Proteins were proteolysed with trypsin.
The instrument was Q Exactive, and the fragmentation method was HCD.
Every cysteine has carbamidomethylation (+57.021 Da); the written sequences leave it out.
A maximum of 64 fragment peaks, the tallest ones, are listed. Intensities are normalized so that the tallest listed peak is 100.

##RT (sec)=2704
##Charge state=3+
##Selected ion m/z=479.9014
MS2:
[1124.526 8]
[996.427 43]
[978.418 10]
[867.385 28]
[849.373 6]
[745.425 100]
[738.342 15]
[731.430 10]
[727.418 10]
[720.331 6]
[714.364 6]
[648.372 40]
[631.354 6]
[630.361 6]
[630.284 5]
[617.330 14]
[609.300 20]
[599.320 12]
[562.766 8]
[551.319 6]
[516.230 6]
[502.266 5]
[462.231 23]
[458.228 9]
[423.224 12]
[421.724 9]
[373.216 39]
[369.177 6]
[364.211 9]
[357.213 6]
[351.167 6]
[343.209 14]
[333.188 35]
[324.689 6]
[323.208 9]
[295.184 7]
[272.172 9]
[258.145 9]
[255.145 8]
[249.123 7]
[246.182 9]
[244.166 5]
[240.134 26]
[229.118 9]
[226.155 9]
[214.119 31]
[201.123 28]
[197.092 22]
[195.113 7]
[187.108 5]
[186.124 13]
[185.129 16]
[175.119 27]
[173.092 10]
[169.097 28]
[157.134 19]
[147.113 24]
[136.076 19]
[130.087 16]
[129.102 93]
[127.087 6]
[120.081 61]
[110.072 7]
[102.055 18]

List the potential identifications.
  IAEKEEEFEGTR | 99%

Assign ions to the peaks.
imm E	102.06
imm F	120.08
a(2)	157.13
y(1)	175.12
b(2)	185.13
y(3)	333.19
int. AEKE	458.23
y(4)	462.23
int. EKEE	516.23
y(9) 2+	562.77
y(5)	609.30
y(6)-H2O	720.33
y(6)	738.34
y(7)-H2O	849.37
y(7)	867.39
y(8)-H2O	978.42
y(8)	996.43
y(9)	1124.53

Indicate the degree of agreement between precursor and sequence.
Expected m/z 479.9001; deviation +2.8 ppm.

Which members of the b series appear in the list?
b2.

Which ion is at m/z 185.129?
The signal at m/z 185.129 corresponds to b(2), namely the first 2 residues (IA), charge 1+.

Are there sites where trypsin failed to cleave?
Missed after K4; count 1.